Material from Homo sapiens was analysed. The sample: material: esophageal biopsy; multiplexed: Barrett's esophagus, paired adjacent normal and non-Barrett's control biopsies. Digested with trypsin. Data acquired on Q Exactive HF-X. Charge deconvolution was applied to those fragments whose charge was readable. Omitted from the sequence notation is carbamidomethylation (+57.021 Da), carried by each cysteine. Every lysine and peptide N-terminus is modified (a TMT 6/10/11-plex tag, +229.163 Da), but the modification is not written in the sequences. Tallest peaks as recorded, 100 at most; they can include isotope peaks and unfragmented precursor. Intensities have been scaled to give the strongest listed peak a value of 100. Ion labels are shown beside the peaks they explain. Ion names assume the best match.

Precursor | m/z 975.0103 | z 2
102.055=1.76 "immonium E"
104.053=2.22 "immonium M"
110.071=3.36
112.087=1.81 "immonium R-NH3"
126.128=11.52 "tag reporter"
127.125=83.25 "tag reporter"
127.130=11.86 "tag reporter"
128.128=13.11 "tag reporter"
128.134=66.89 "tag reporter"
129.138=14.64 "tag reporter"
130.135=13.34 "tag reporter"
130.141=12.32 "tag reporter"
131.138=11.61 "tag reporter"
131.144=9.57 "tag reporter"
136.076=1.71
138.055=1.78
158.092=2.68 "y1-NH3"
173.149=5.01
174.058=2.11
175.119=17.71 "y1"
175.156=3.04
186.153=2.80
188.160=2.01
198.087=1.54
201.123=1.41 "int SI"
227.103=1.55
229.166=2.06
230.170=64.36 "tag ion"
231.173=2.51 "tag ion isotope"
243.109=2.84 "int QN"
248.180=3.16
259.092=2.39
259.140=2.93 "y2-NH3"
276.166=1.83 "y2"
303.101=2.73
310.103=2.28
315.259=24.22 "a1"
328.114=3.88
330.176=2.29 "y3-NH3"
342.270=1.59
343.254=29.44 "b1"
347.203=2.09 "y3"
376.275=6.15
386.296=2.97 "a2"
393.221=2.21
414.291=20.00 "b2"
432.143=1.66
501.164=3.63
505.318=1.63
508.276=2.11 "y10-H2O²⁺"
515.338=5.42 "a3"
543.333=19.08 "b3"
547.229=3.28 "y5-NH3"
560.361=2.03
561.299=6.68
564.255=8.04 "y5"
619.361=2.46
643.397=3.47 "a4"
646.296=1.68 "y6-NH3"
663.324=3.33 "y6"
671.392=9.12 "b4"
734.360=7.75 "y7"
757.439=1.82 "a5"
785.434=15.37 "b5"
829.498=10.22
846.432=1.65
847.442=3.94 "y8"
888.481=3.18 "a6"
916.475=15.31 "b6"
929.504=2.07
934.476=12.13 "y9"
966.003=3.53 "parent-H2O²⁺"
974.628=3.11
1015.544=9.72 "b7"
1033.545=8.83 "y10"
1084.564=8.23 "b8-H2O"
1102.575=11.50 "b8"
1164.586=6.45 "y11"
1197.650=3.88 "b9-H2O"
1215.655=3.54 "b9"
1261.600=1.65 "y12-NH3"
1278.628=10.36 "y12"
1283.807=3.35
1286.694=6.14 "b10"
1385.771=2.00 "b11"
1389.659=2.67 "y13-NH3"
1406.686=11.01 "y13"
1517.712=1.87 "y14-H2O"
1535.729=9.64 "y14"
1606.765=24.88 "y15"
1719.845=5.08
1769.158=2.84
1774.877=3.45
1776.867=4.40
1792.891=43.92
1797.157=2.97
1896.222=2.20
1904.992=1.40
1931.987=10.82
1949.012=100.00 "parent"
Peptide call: IAEQNMVSIAVGCATR (confidence 99%)
Chemical formula: C78[13C]4H142N23[15N]O26S2
Theoretical neutral mass: 1948.0073 Da
Precursor error: -0.6 ppm
Explained intensity: 82%
Bonds covered: 14 of 15
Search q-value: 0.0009
From protein: Transketolase (TKT, P29401)
Residues: 364-379
Organism: Homo sapiens
Observed mass: 1948.006 Da
Specificity: one end was not made by the enzyme
Stretches of unproven order: G12-C13